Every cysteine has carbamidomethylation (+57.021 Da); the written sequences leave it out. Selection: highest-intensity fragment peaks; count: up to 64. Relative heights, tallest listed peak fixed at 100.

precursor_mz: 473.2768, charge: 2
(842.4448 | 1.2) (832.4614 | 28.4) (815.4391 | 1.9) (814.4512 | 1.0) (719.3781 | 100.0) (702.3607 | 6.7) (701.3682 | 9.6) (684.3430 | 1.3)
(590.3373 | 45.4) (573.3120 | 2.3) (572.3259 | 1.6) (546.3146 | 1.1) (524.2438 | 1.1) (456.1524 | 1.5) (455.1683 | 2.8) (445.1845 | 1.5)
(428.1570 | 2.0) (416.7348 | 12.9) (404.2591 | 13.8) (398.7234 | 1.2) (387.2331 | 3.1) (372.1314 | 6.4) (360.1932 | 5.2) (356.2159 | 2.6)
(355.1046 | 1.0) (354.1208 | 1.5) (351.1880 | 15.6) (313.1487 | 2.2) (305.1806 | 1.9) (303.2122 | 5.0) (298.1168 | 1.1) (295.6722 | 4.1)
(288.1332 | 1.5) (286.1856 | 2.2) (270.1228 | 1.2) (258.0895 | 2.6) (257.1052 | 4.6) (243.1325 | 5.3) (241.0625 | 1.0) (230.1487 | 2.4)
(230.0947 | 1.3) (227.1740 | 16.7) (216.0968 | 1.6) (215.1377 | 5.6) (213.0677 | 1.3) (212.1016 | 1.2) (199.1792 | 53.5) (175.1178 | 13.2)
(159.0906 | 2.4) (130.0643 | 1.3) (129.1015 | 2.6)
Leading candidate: LLEWTKR
Assignment confidence: 0.99
Molecular formula: C44H72N12O11; Precursor mass error: -5.6 ppm; Matched intensity: 87%; Precursor neutral mass: 944.539 Da
Marked peaks:
  159.09 imm(W)
  175.12 y(1)
  199.18 a(2)
  215.14 int LE-CO
  227.17 b(2)
  230.15 int TK
  243.13 int LE
  270.12 int WT-H2O
  286.19 y(2)-NH3
  288.13 int WT
  295.67 y(4)++
  303.21 y(2)
  351.19 y(5)-H2O++
  356.22 b(3)
  360.19 y(5)++
  387.23 y(3)-NH3
  404.26 y(3)
  416.73 y(6)++
  572.33 y(4)-H2O
  573.31 y(4)-NH3
  590.34 y(4)
  701.37 y(5)-H2O
  719.38 y(5)
  814.45 y(6)-H2O
  815.44 y(6)-NH3
  832.46 y(6)

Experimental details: Sampled organism(s): Mus musculus. Experimental condition: material: neutrophils; treatment: fMLP; bait GST-Rac1-G15A; extract: GST-Rac1-G15A pull-down, high-pH reversed-phase fractions. Enzymatic digestion was performed using trypsin. Acquisition details: instrument Orbitrap Fusion Lumos, fragmentation HCD.